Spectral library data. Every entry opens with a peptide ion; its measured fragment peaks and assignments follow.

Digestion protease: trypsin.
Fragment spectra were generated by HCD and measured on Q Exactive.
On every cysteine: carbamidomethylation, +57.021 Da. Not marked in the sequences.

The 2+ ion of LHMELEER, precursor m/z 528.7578
ion 83.061: 3
ion 84.045: 2 "immonium E-H2O"
ion 84.081: 8
ion 86.097: 57 "immonium L/I"
ion 87.056: 2
ion 89.597: 4
ion 91.926: 2
ion 102.055: 4 "immonium E"
ion 104.053: 4 "immonium M"
ion 110.071: 79 "immonium H"
ion 112.087: 3 "immonium R-NH3"
ion 115.087: 4
ion 116.071: 3
ion 120.081: 2
ion 129.102: 13
ion 130.086: 3
ion 136.076: 2
ion 138.066: 5
ion 143.081: 3
ion 143.118: 3
ion 147.112: 12
ion 157.133: 21
ion 158.092: 6 "y(1)-NH3+"
ion 166.061: 54
ion 171.112: 3
ion 175.119: 30 "y(1)+"
ion 178.134: 15
ion 185.128: 6
ion 193.108: 17
ion 206.128: 3
ion 207.160: 2
ion 215.139: 3 "int. EL-CO"
ion 217.133: 4
ion 223.155: 33 "a(2)+"
ion 226.154: 5
ion 234.123: 43
ion 241.111: 5 "int. HM-CO"
ion 243.133: 3 "int. EL"
ion 244.165: 36
ion 251.150: 95 "b(2)+"
ion 260.196: 5
ion 261.089: 5 "int. ME"
ion 269.106: 14 "int. HM"
ion 269.123: 3
ion 270.180: 8
ion 287.134: 5 "y(2)-NH3+"
ion 304.161: 29 "y(2)+"
ion 312.177: 9
ion 364.179: 3 "b(3)-H2O+"
ion 382.190: 12 "b(3)+"
ion 398.148: 2 "int. HME"
ion 429.198: 6
ion 433.203: 5 "y(3)+"
ion 472.218: 60 "y(7)++"
ion 511.240: 8
ion 546.287: 16 "y(4)+"
ion 613.269: 3
ion 640.275: 2
ion 657.318: 5 "y(5)-H2O+"
ion 675.328: 29 "y(5)+"
ion 760.335: 3
ion 806.369: 100 "y(6)+"
ion 871.402: 4
ion 943.426: 3 "y(7)+"
Estimated probability: 0.90

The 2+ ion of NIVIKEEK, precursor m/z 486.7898
ion 69.071: 1
ion 70.029: 2
ion 70.066: 2
ion 72.081: 16 "immonium V"
ion 82.827: 2
ion 84.081: 64 "immonium K-NH3"
ion 85.065: 1
ion 86.097: 41 "immonium L/I"
ion 87.056: 5 "a(1)+"
ion 88.040: 13
ion 92.139: 2
ion 101.108: 6 "immonium K"
ion 102.055: 2 "immonium E"
ion 102.092: 2
ion 114.092: 2
ion 129.102: 49 "y(1)-H2O+"
ion 130.086: 5 "y(1)-NH3+"
ion 136.076: 2
ion 141.102: 5
ion 147.113: 9 "y(1)+"
ion 155.118: 11
ion 158.092: 1
ion 173.128: 2
ion 175.119: 8
ion 183.113: 13
ion 185.165: 5 "int. IV-CO"
ion 200.139: 100 "a(2)+"
ion 201.123: 2
ion 211.108: 1 "b(2)-NH3+"
ion 213.160: 3 "int. IV"
ion 228.134: 29 "b(2)+"
ion 240.134: 3
ion 242.186: 3 "int. IK"
ion 258.145: 7 "y(2)-H2O+"
ion 271.176: 1
ion 276.155: 7 "y(2)+"
ion 315.166: 1
ion 327.202: 6 "b(3)+"
ion 341.254: 1 "int. VIK"
ion 371.229: 2 "int. IKE"
ion 373.227: 4 "y(6)++"
ion 387.187: 7 "y(3)-H2O+"
ion 401.286: 2
ion 405.198: 7 "y(3)+"
ion 429.768: 2 "y(7)++"
ion 434.761: 5
ion 452.286: 1
ion 464.280: 2
ion 470.297: 5 "int. VIKE"
ion 478.278: 2 "prec-NH3++"
ion 478.755: 6
ion 515.282: 2 "y(4)-H2O+"
ion 530.330: 3
ion 533.293: 10 "y(4)+"
ion 599.341: 4
ion 646.376: 13 "y(5)+"
ion 656.358: 2
ion 659.372: 7
ion 745.445: 35 "y(6)+"
ion 755.431: 2
ion 774.398: 13
ion 845.436: 20
ion 855.419: 2
ion 868.513: 3
Estimated probability: 0.99

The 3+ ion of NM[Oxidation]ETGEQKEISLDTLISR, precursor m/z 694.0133
ion 147.113: 8
ion 169.061: 11 "int. GE-H2O"
ion 170.092: 20
ion 173.129: 17 "int. IS-CO"
ion 175.119: 18 "y(1)+"
ion 181.061: 48
ion 182.069: 9
ion 185.165: 16
ion 186.087: 24
ion 187.071: 11 "int. GE"
ion 198.087: 17 "b(2)-CH4SO+"
ion 200.139: 13
ion 201.123: 13 "int. IS"
ion 213.160: 15
ion 215.139: 9 "int. TL"
ion 226.119: 8
ion 239.150: 6
ion 240.134: 18
ion 245.059: 11 "b(2)-NH3+"
ion 248.160: 8
ion 251.066: 9
ion 262.086: 46 "b(2)+"
ion 262.151: 16 "y(2)+"
ion 277.118: 9
ion 285.156: 7
ion 293.077: 6
ion 294.157: 6
ion 312.156: 6
ion 327.130: 8 "b(3)-CH4SO+"
ion 341.205: 12
ion 357.075: 7
ion 361.245: 7
ion 365.194: 9
ion 375.235: 21 "y(3)+"
ion 391.128: 11 "b(3)+"
ion 426.245: 11
ion 464.263: 6
ion 488.319: 17 "y(4)+"
ion 530.307: 14
ion 532.222: 8 "b(9)++"
ion 584.351: 7
ion 589.367: 54 "y(5)+"
ion 623.376: 9
ion 673.311: 6
ion 681.404: 32
ion 704.393: 60 "y(6)+"
ion 722.446: 7
ion 794.930: 8 "y(14)++"
ion 795.433: 9 "y(14)++ M+1"
ion 812.427: 8
ion 817.478: 30 "y(7)+"
ion 845.456: 18 "y(15)++"
ion 886.500: 8 "y(8)-H2O+"
ion 900.970: 11 "y(16)-H2O++"
ion 904.510: 100 "y(8)+"
ion 909.976: 21 "y(16)++"
ion 931.501: 13
ion 1017.594: 39 "y(9)+"
ion 1063.437: 9 "b(9)+"
ion 1087.598: 12
ion 1089.583: 10
ion 1090.585: 11
ion 1146.637: 32 "y(10)+"
ion 1274.734: 9 "y(11)+"
Estimated probability: 0.99

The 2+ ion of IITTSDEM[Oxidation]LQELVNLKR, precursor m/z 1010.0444
ion 143.118: 15
ion 147.113: 21
ion 175.119: 86 "y(1)+"
ion 185.092: 20 "int. TT-H2O"
ion 199.181: 100 "a(2)+"
ion 203.103: 12 "int. TT"
ion 215.139: 15 "int. IT"
ion 226.119: 13
ion 227.175: 69 "b(2)+"
ion 228.134: 12 "int. NL"
ion 267.116: 21
ion 272.124: 13
ion 276.167: 19
ion 295.111: 23
ion 303.214: 23 "y(2)+"
ion 310.212: 15 "b(3)-H2O+"
ion 320.137: 13
ion 328.223: 17 "b(3)+"
ion 338.146: 33
ion 352.132: 20
ion 402.246: 12
ion 405.161: 13 "int. TTSD"
ion 411.260: 14 "b(4)-H2O+"
ion 416.298: 15 "y(3)+"
ion 506.257: 13
ion 530.341: 58 "y(4)+"
ion 537.240: 11
ion 539.305: 29
ion 629.409: 31 "y(5)+"
ion 653.328: 13
ion 666.284: 23
ion 742.494: 33 "y(6)+"
ion 864.960: 16 "y(15)-CH4SO++"
ion 871.536: 43 "y(7)+"
ion 896.960: 21 "y(15)++"
ion 936.457: 56
ion 976.572: 24
ion 978.047: 19 "prec-CH4SO++"
ion 999.595: 52 "y(8)+"
ion 1040.568: 23
ion 1072.598: 12
ion 1089.658: 13
ion 1112.679: 42 "y(9)+"
ion 1195.713: 22 "y(10)-CH4SO+"
ion 1259.719: 16 "y(10)+"
ion 1306.619: 21
ion 1307.603: 16
ion 1324.766: 17 "y(11)-CH4SO+"
ion 1370.618: 25
ion 1371.604: 17
ion 1388.753: 13 "y(11)+"
ion 1434.609: 12
ion 1435.614: 12
ion 1439.788: 22 "y(12)-CH4SO+"
ion 1503.786: 16 "y(12)+"
ion 1526.820: 23 "y(13)-CH4SO+"
ion 1590.810: 26 "y(13)+"
ion 1627.866: 14 "y(14)-CH4SO+"
ion 1628.870: 17 "y(14)-CH4SO+ M+1"
ion 1691.864: 12 "y(14)+"
ion 1692.866: 15 "y(14)+ M+1"
ion 1728.913: 26 "y(15)-CH4SO+"
ion 1792.910: 16 "y(15)+"
ion 1793.918: 20 "y(15)+ M+1"
Estimated probability: 0.95

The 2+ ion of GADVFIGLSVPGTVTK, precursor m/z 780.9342
ion 120.081: 9 "immonium F"
ion 129.066: 7 "b(2)+"
ion 129.102: 3 "y(1)-H2O+"
ion 136.075: 5
ion 147.113: 3 "y(1)+"
ion 171.112: 3 "int. IG"
ion 172.108: 2
ion 187.107: 11 "int. SV"
ion 209.103: 6
ion 215.102: 3 "int. DV"
ion 217.097: 2
ion 219.149: 4 "int. VF-CO"
ion 233.164: 8 "int. FI-CO"
ion 238.118: 5 "int. PGT-H2O"
ion 240.133: 3 "int. GLS-H2O"
ion 244.092: 39 "b(3)+"
ion 247.143: 7 "int. VF"
ion 248.160: 8 "y(2)+"
ion 256.129: 6 "int. PGT"
ion 258.144: 4 "int. GLS"
ion 261.159: 4 "int. FI"
ion 276.134: 2
ion 297.155: 2
ion 312.155: 4
ion 315.166: 21 "a(4)+"
ion 315.205: 2
ion 318.181: 5 "int. FIG"
ion 327.202: 5
ion 337.186: 7
ion 339.202: 4
ion 343.160: 17 "b(4)+"
ion 346.139: 6
ion 347.228: 5 "y(3)+"
ion 355.197: 10 "int. VPGT"
ion 357.176: 5
ion 362.170: 4 "int. DVF"
ion 391.160: 9
ion 411.223: 5
ion 417.213: 3
ion 419.192: 3
ion 438.233: 6
ion 444.223: 3
ion 445.207: 5
ion 448.276: 3 "y(4)+"
ion 456.244: 6 "int. PGTVT"
ion 458.239: 3
ion 462.234: 11 "a(5)+"
ion 472.218: 2 "b(5)-H2O+"
ion 474.254: 3
ion 486.271: 2
ion 490.229: 14 "b(5)+"
ion 504.244: 3
ion 558.289: 3
ion 575.317: 3 "a(6)+"
ion 584.339: 9 "y(6)-H2O+"
ion 602.350: 100 "y(6)+"
ion 603.311: 2 "b(6)+"
ion 660.333: 3 "b(7)+"
ion 701.418: 12 "y(7)+"
ion 788.449: 17 "y(8)+"
ion 901.534: 7 "y(9)+"
ion 958.555: 41 "y(10)+"
ion 1071.639: 16 "y(11)+"
ion 1218.708: 9 "y(12)+"
Estimated probability: 0.99

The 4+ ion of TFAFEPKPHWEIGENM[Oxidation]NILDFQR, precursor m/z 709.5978
ion 200.139: 9
ion 201.123: 12 "int. LD-CO"
ion 204.134: 13
ion 205.097: 24
ion 215.139: 8 "int. EI-CO"
ion 219.113: 9 "int. FA"
ion 221.128: 65 "a(2)+"
ion 226.155: 10 "int. PK"
ion 229.118: 6 "int. LD"
ion 233.165: 6
ion 243.134: 10 "int. EI"
ion 249.123: 37 "b(2)+"
ion 258.109: 5
ion 262.086: 6 "int. NM[Oxidation]"
ion 283.144: 22
ion 317.218: 6
ion 318.181: 14
ion 320.160: 20 "b(3)+"
ion 360.155: 16
ion 371.193: 5
ion 414.769: 6
ion 450.246: 42 "y(3)+"
ion 467.228: 5 "b(4)+"
ion 559.285: 5
ion 565.273: 42 "y(4)+"
ion 573.325: 6
ion 623.281: 11
ion 641.678: 13
ion 651.298: 8
ion 651.815: 10
ion 676.863: 10
ion 678.357: 100 "y(5)+"
ion 685.830: 6 "b(11)++"
ion 688.341: 6
ion 694.318: 9
ion 727.386: 19
ion 729.352: 9
ion 733.390: 5
ion 776.920: 16
ion 791.441: 11 "y(6)+"
ion 803.908: 5
ion 830.391: 6
ion 831.948: 6
ion 832.441: 14
ion 835.407: 7 "b(14)++"
ion 835.905: 9 "b(14)++ M+1"
ion 840.949: 17
ion 848.415: 5
ion 849.413: 6
ion 887.956: 5
ion 888.460: 10 "y(7)-NH3+"
ion 892.425: 17 "b(15)++"
ion 894.377: 6
ion 896.465: 12
ion 896.966: 17
ion 905.473: 48
ion 961.500: 11
ion 962.013: 19
ion 962.511: 36
ion 966.446: 6
ion 1023.465: 7
ion 1086.618: 5
ion 1215.658: 8
ion 1320.647: 5
Estimated probability: 0.99